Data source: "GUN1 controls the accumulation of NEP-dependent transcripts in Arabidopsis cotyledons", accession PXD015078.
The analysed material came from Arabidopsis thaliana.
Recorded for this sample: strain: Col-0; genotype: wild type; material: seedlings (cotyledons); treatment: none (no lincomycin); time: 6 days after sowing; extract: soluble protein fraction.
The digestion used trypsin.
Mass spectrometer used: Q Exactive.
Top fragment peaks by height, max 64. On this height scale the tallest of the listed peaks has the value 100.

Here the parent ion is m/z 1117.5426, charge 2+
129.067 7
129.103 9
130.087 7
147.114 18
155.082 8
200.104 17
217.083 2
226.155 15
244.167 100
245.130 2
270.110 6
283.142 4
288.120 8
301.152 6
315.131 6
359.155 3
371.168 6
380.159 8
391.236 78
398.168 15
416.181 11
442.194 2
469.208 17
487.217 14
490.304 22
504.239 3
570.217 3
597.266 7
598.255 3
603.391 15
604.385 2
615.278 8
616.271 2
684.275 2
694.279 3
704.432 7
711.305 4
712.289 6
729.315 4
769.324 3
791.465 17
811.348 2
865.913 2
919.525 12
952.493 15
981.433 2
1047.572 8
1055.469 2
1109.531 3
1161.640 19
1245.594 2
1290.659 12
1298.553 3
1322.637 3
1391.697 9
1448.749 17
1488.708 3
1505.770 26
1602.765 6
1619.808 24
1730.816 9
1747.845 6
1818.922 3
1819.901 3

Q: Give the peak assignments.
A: 147.114: y1 +K | 244.167: y2 +P | 391.236: y3 +F | 490.304: y4 +V | 603.391: y5 +I | 704.432: y6 +T | 791.465: y7 +S | 919.525: y8 +Q | 1047.572: y9 +Q | 1161.640: y10 +N | 1290.659: y11 +E | 1391.697: y12 +T | 1448.749: y13 +G | 1505.770: y14 +G | 1619.808: y15 +N | 1747.845: y16 +Q | 1818.922: y17 +A | 129.067: b2 +GA | 200.104: b3 +A | 301.152: b4 +T | 416.181: b5 +D | 487.217: b6 +A | 615.278: b7 +Q | 729.315: b8 +N | 129.103: y1-H2O | 130.087: y1-NH3 | 226.155: y2-H2O | 1602.765: y15-NH3 | 1730.816: y16-NH3 | 865.913: y16-NH3^2 | 283.142: b4-H2O | 398.168: b5-H2O | 469.208: b6-H2O | 597.266: b7-H2O | 598.255: b7-NH3 | 711.305: b8-H2O | 712.289: b8-NH3 | 769.324: b9-NH3 | 217.083: internal-TD | 245.130: internal-FP | 270.110: internal-ATD-H2O | 288.120: internal-ATD | 315.131: internal-DAQ | 359.155: internal-AATD | 371.168: internal-NQQ

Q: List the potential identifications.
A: GAATDAQNGGTENQQSTIVFPK
Confidence: 0.99

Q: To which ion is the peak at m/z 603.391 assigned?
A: The ion y5 accounts for m/z 603.391: the last 5 residues (IVFPK), charge 1+.

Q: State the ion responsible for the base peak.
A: For m/z 244.167, the assignment is y2: the last 2 residues (PK), charge 1+.

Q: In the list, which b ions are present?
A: b2, b3, b4, b5, b6, b7 and b8.